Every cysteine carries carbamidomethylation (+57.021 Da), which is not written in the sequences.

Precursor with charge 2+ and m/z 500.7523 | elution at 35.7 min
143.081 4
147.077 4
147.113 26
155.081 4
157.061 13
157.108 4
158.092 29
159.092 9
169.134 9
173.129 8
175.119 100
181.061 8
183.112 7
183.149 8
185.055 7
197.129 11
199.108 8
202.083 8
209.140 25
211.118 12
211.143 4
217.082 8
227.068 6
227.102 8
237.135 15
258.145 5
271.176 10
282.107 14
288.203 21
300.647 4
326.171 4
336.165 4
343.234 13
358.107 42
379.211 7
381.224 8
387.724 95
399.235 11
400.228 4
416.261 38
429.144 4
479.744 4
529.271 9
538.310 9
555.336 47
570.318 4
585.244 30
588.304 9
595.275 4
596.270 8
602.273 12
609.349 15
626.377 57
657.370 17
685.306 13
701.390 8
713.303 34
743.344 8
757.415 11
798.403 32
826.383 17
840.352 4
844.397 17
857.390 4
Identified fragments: y(1) +R (175.119) | y(2) +L (288.203) | y(3) +Q (416.261) | y(6)++ +MAR (387.724) | b(2) +[Gln->pyro-Glu]-QD (227.068) | b(3) +M (358.107) | b(4) +A (429.144) | b(5) +R (585.244) | b(6) +Q (713.303) | b(7) +L (826.383) | y(1)-H2O (157.108) | y(1)-NH3 (158.092) | y(2)-NH3 (271.176) | y(3)-NH3 (399.235) | y(4)-NH3 (555.336) | y(5)-NH3 (626.377) | y(6)-NH3 (757.415) | y(6)-NH3++ (379.211) | a(6) (685.306)
First choice: [Gln->pyro-Glu]-QDMARQLR (confidence 0.99)
Modifications: cyclisation to pyroglutamate on the N-terminus | Formula: C40H69N15O13S | Monoisotopic mass: 999.4920 Da | Precursor error: -1.9 ppm | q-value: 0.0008 | Stretches of unproven order: Q1-D2

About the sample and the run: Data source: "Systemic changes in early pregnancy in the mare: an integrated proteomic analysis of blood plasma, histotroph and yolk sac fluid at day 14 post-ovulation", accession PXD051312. Source species: Equus caballus. Proteolytic enzyme: trypsin. The fragmentation method was HCD.